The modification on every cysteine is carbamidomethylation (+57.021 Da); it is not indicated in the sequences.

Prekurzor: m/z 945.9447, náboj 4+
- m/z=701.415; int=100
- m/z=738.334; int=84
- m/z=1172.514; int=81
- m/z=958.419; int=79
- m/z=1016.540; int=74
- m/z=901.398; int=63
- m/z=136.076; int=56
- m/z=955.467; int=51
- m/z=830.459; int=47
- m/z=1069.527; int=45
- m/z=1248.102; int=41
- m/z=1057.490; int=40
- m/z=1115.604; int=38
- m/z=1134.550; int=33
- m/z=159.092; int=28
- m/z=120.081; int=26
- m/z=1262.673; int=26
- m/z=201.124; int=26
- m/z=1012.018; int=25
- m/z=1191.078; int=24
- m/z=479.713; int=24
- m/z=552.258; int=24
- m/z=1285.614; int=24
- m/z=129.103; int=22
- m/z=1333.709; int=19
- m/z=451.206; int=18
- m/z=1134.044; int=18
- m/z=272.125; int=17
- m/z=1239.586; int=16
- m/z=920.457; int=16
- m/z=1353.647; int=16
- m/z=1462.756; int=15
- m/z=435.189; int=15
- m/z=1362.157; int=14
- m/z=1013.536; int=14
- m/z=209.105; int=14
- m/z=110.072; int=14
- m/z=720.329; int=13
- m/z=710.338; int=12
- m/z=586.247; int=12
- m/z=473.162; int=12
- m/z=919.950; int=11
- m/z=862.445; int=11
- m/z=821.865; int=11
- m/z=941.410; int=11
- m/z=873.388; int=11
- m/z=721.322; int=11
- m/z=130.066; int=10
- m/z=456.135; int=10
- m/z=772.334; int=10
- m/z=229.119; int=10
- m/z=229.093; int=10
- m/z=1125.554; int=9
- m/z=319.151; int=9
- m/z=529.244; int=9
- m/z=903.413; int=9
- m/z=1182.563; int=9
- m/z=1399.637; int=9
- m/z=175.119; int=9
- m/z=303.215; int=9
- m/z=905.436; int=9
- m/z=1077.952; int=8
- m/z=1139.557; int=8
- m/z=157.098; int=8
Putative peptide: HAQGGTWYGVDINNEDIADNFEAFVWEPAM(+15.99)VRI
Match probability: 90%
Precursor mass error: +4.8 ppm | Source protein: T-complex protein 1 subunit eta (CCT7, Q99832) | Residues: 468-500 | Precursor neutral mass: 3779.750 Da | Residues whose order the peaks leave open: H1-A2, Q3-G5, D16-A18, D19-I33
Peak annotations:
- 920.46: y15^2
- 1134.55: y19^2
- 209.11: b2
- 451.21: b5
- 552.26: b6
- 738.33: b7
- 901.40: b8
- 958.42: b9
- 479.71: b9^2
- 1057.49: b10
- 529.24: b10^2
- 1172.51: b11
- 1285.61: b12
- 1399.64: b13
- 821.87: b15^2
- 1182.56: y20-H2O^2
- 1239.59: y21-H2O^2
- 1353.65: y23-H2O^2
- 319.15: b3-H2O
- 720.33: b7-H2O
- 710.34: a7
- 129.10: internal GV-CO
- 157.10: internal GV
- 201.12: internal DI-CO
- 229.09: internal NN
- 229.12: internal DI
- 272.13: internal GVD
- 435.19: internal YGVD
- 473.16: internal NNED
- 110.07: imm(H)
- 120.08: imm(F)
- 136.08: imm(Y)
- 159.09: imm(W)

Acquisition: Source species: Homo sapiens. The experiment used HCD for fragmentation.